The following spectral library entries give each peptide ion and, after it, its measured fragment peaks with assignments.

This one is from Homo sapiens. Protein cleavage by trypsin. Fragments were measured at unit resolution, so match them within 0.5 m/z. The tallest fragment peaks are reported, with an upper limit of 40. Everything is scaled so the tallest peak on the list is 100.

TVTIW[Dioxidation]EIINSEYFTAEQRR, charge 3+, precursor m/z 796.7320
1094.86   100 "y17^2+"
730.20   34 "y17^3+"
987.58   21 "y15^2+"
701.01   15 "y11^2+"
1044.28   14 "y16^2+"
757.43   12 "y12^2+"
878.47   11 "y14^2+"
988.26   8
814.35   7
785.11   6
978.97   6
770.46   5
879.11   5
779.29   5
644.14   5 "y10^2+"
724.29   4
1086.03   4
758.09   4
979.69   4
1045.49   4
1095.86   2
970.51   2 "b8-H2O"
752.70   2
397.11   2
870.34   2
658.89   1
857.36   1
692.76   1
974.13   1
973.36   1
1208.77   1
692.11   1
ID confidence: 90%